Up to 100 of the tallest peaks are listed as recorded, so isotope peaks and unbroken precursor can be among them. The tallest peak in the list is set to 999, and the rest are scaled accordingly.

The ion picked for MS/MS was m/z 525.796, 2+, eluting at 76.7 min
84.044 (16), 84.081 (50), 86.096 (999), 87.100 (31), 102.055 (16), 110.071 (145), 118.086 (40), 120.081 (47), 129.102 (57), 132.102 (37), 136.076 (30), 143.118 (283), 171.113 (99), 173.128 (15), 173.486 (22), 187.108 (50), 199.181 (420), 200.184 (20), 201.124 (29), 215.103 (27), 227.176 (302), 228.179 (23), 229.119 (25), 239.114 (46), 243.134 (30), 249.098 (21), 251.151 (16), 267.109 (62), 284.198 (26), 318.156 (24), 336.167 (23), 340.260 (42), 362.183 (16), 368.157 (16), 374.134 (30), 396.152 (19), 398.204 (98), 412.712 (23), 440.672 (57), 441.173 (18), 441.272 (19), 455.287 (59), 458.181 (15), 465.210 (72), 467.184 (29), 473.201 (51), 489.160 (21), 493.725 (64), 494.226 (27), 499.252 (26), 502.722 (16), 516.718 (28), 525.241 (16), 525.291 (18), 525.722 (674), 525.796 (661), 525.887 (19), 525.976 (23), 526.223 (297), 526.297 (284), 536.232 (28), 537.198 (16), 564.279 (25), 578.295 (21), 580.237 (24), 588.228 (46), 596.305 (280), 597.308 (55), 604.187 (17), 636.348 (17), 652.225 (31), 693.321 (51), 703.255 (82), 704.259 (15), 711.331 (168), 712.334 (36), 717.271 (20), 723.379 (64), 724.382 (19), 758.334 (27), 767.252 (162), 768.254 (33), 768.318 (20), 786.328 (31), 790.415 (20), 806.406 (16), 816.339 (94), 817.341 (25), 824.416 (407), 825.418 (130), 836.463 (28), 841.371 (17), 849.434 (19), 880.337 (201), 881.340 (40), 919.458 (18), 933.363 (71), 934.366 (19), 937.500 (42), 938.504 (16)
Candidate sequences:
1) LLLDPTHEL	99%
Elemental formula: C48H79N11O15
Theoretical neutral mass: 1049.5757 Da
Matched intensity: 55%
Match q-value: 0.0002
Neutral mass: 1049.577 Da
Residues the ladder does not order: H7-E8
Peak assignments: 84.044 imm. E-H2O, 86.096 imm. L/I, 87.100 imm. L/I 13C, 102.055 imm. E, 110.071 imm. H, 132.102 y1, 199.181 a2, 200.184 a2 13C, 201.124 LD-CO internal, 227.176 b2, 228.179 b2 13C, 229.119 LD internal, 239.114 TH internal, 243.134 y2-H2O, 249.098 HE-H2O internal, 267.109 HE internal, 318.156 PTH-H2O internal, 336.167 PTH internal, 340.260 b3, 368.157 THE internal, 398.204 y3, 412.712 y7^2, 455.287 b4, 465.210 PTHE internal, 499.252 y4, 525.796 precursor^2, 578.295 y5-H2O, 596.305 y5, 597.308 y5 13C, 693.321 y6-H2O, 711.331 y6, 712.334 y6 13C, 806.406 y7-H2O, 824.416 y7, 825.418 y7 13C, 937.500 y8, 938.504 y8 13C

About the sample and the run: Origin (species): Homo sapiens. Conditions of this sample: run type: fraction series; strain: SK-N-MC expressing HLA-A*02:01; material: cells; health: Ewing sarcoma; treatment: interferon gamma; dose: 100 IU/mL; time: 24 h; extract: HLA class I peptides (bb7.2 immunoprecipitation); fraction: 4. The analysis was done without digesting the sample with a protease. Recorded with HCD fragmentation (instrument: Orbitrap Fusion).